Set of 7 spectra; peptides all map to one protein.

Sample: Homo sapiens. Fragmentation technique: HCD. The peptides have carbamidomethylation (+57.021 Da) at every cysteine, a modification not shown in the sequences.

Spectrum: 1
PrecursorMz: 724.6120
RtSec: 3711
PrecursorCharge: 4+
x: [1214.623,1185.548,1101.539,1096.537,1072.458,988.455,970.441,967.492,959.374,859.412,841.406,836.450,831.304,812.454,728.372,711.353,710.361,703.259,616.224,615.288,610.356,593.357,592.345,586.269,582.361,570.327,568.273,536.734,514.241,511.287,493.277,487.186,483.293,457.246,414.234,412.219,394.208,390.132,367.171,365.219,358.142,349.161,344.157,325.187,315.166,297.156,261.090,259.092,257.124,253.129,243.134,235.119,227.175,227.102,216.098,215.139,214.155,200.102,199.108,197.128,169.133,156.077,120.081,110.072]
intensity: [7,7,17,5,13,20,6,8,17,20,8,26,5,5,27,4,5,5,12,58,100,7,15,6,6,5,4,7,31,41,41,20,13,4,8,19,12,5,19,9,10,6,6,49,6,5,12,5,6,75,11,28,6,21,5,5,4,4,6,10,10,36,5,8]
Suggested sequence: PVQSVVPEMEESGAQLLLEMLTFNPH
How sure: 99%
Runners-up: nothing close
Peaks accounted for: 610.356 b(6); 253.129 y(2); 615.288 y(5); 325.187 b(3); 511.287 b(5); 493.277 b(5)-H2O; 156.077 y(1); 514.241 y(4); 235.119 y(2)-H2O; 728.372 y(6); 836.450 b(8); 227.102 internal PE; 859.412 y(7); 487.186 internal PEME; 988.455 y(8); 412.219 b(4); 367.171 y(3); 1101.539 y(9); 592.345 b(6)-H2O; 483.293 a(5); 394.208 b(4)-H2O; 616.224 internal PEMEE; 261.090 internal EM; 243.134 internal LE; 169.133 a(2); 197.128 b(2); 358.142 internal PEM; 841.406 y(7)-H2O; 110.072 immonium H; 414.234 internal VQSV; 967.492 b(9); 1214.623 y(10); 582.361 a(6); 344.157 internal SGAQ; 227.175 internal LL; 257.124 internal GAQ; 970.441 y(8)-H2O; 199.108 internal PE-CO; 349.161 y(3)-H2O; 315.166 internal VQS; 390.132 internal EME; 259.092 internal EE; 215.139 internal LT; 120.081 immonium F; 1096.537 b(10); 703.259 internal PEMEES; 710.361 y(6)-H2O; 216.098 internal QS; 297.156 internal VQS-H2O; 200.102 internal AQ

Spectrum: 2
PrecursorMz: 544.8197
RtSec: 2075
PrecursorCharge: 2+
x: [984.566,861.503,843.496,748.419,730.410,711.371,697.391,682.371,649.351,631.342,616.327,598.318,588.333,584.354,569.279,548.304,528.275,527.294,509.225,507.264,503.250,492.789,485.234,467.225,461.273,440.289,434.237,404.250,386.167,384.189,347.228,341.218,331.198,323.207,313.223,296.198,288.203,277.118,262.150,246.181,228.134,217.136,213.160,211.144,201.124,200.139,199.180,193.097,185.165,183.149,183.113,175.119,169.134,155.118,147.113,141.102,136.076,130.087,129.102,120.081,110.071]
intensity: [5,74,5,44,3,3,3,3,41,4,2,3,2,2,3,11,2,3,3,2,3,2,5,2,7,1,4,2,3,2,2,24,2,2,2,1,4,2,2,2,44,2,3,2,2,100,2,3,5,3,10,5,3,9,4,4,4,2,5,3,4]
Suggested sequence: NILVTSGGTVK
How sure: 99%
Runners-up: nothing close
Peaks accounted for: 200.139 a(2); 861.503 y(9); 748.419 y(8); 228.134 b(2); 649.351 y(7); 341.218 b(3); 548.304 y(6); 183.113 internal VT-H2O; 461.273 y(5); 185.165 internal LV-CO; 843.496 y(9)-H2O; 129.102 y(1)-H2O; 631.342 y(7)-H2O; 147.113 y(1); 730.410 y(8)-H2O; 213.160 internal LV; 404.250 y(4); 130.087 y(1)-NH3; 347.228 y(3); 246.181 y(2); 323.207 b(3)-H2O; 313.223 a(3); 201.124 internal VT; 440.289 b(4)

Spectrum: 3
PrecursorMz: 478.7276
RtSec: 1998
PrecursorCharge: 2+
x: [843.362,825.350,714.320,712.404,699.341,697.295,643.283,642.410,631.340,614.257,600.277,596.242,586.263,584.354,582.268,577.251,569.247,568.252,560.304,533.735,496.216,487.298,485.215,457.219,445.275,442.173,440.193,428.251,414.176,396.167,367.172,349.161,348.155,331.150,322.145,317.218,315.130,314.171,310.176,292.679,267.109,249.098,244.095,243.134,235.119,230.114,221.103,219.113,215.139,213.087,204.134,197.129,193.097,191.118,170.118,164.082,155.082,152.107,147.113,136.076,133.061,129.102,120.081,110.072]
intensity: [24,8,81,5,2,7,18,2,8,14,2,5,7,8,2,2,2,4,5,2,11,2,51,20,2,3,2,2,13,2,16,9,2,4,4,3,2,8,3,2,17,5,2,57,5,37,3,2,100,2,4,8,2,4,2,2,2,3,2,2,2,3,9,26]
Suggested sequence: LEAFEHPN
How sure: 99%
Runners-up: nothing close
Peaks accounted for: 215.139 a(2); 714.320 y(6); 243.134 b(2); 485.215 internal AFEH; 230.114 y(2); 110.072 immonium H; 843.362 y(7); 643.283 y(5); 267.109 internal EH; 367.172 y(3); 414.176 internal FEH; 496.216 y(4); 120.081 immonium F; 349.161 y(3)-H2O; 314.171 b(3); 825.350 y(7)-H2O; 697.295 y(6)-NH3; 235.119 internal HP; 249.098 internal EH-H2O; 191.118 internal AF-CO; 322.145 y(5)++; 213.087 y(2)-NH3; 396.167 internal FEH-H2O; 219.113 internal AF; 348.155 internal EAF; 133.061 y(1)

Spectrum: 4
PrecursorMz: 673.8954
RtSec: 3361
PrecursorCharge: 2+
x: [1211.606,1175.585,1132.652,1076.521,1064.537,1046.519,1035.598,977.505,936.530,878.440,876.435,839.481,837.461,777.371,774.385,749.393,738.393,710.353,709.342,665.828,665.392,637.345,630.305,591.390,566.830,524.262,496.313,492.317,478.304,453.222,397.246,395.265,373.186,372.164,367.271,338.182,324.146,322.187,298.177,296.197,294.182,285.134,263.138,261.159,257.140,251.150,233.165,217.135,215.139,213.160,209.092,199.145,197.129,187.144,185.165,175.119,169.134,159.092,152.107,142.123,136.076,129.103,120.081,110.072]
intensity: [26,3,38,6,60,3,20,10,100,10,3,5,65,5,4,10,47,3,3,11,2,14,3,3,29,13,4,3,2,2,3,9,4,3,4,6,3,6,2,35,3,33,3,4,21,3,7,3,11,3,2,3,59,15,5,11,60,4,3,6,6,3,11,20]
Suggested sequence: LTPVVVTLWYR
How sure: 99%
Runners-up: nothing close
Peaks accounted for: 936.530 y(7); 837.461 y(6); 197.129 b(2)-H2O; 738.393 y(5); 1132.652 y(9); 296.197 internal PVV; 566.830 y(9)++; 1035.598 y(8); 187.144 a(2); 637.345 y(4); 524.262 y(3); 215.139 b(2); 175.119 y(1); 395.265 internal PVVV; 338.182 y(2); 136.076 immonium Y; 496.313 internal PVVVT; 159.092 immonium W; 294.182 b(3)-H2O; 591.390 b(6)-H2O; 397.246 internal TPVV; 492.317 b(5)-H2O; 199.145 internal VV; 298.177 internal TPV

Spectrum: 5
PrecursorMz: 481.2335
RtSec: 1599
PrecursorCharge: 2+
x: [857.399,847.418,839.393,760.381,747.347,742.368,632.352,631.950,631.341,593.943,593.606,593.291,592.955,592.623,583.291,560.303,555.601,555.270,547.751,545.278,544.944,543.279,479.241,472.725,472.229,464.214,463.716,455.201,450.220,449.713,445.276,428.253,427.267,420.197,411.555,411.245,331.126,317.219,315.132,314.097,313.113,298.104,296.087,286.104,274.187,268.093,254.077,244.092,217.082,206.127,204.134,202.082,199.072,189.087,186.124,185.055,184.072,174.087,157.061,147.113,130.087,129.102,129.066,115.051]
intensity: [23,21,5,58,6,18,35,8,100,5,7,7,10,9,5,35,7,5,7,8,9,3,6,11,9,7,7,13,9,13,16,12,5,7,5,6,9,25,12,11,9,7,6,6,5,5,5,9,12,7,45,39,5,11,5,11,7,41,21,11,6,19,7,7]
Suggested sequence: NSEADQLGK
How sure: 99%
Runners-up: nothing close
Peaks accounted for: 631.341 y(6); 760.381 y(7); 204.134 y(2); 174.087 a(2); 202.082 b(2); 560.303 y(5); 317.219 y(3); 847.418 y(8); 129.102 y(1)-H2O; 742.368 y(7)-H2O; 445.276 y(4); 315.132 internal ADQ; 217.082 internal SE; 428.253 y(4)-NH3; 314.097 b(3)-NH3; 185.055 b(2)-NH3; 189.087 internal SE-CO; 147.113 y(1); 331.126 b(3); 313.113 b(3)-H2O; 244.092 internal DQ; 472.229 precursor-H2O++; 184.072 b(2)-H2O; 130.087 y(1)-NH3; 186.124 y(2)-H2O; 199.072 internal SE-H2O; 427.267 y(4)-H2O; 543.279 y(5)-NH3

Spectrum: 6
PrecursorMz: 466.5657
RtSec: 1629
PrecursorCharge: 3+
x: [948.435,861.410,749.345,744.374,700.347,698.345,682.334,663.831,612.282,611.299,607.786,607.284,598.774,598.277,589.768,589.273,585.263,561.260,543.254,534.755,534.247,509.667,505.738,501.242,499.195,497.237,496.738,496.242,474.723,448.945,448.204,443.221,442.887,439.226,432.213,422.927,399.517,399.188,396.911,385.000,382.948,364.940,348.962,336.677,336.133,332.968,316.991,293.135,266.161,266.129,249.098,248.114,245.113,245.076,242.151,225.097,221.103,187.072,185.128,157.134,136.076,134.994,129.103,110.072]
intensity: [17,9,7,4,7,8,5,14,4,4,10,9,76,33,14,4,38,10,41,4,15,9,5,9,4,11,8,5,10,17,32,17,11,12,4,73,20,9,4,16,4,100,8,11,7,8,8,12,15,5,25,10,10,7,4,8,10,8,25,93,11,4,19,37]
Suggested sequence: ALQHSYLHKDEG
How sure: 99%
Runners-up: nothing close
Peaks accounted for: 157.134 a(2); 598.774 y(10)-NH3++; 543.254 y(9)++; 585.263 y(5); 110.072 immonium H; 598.277 y(10)-H2O++; 448.204 y(4); 185.128 b(2); 948.435 y(8); 443.221 y(11)+++ isotope; 266.161 internal HK; 534.247 y(9)-H2O++; 663.831 y(11)++; 293.135 y(5)++; 442.887 y(11)+++; 136.076 immonium Y; 474.723 y(8)++; 607.786 y(10)++ isotope; 607.284 y(10)++; 861.410 y(7); 501.242 internal HSYL; 187.072 y(2)-H2O; 698.345 y(6); 225.097 internal HS; 245.076 internal DE; 700.347 b(6); 682.334 b(6)-H2O; 242.151 internal LQ

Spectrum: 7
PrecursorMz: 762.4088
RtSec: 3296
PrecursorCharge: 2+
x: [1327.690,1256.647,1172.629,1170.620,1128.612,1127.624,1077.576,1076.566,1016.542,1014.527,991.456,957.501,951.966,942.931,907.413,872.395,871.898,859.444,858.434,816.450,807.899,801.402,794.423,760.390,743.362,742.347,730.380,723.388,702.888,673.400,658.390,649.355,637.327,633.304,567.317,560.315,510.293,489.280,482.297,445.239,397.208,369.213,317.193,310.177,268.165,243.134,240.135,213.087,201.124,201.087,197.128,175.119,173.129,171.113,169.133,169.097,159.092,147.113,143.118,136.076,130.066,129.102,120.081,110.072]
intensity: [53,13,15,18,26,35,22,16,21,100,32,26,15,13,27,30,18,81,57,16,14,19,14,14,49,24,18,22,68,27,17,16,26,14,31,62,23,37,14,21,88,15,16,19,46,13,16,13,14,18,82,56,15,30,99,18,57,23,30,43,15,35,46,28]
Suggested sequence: PVAEIGVGAYGTVYK
How sure: 99%
Runners-up: nothing close
Peaks accounted for: 1014.527 b(11); 169.133 a(2); 397.208 b(4); 197.128 b(2); 858.434 y(8); 1327.690 y(13); 268.165 b(3); 136.076 immonium Y; 129.102 y(1)-H2O; 567.317 b(6); 957.501 b(10); 147.113 y(1); 510.293 b(5); 310.177 y(2); 730.380 y(6); 369.213 a(4); 482.297 a(5); 1256.647 y(12)

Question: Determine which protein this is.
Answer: Cyclin-dependent kinase 4 (CDK4, P11802).

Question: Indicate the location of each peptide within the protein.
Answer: PVAEIGVGAYGTVYK (8-22), LEAFEHPN (63-70), NILVTSGGTVK (145-155), LTPVVVTLWYR (171-181), NSEADQLGK (217-225), PVQSVVPEMEESGAQLLLEMLTFNPH (256-281), ALQHSYLHKDEG (289-300).

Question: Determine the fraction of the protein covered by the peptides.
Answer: 92/303 residues (30%).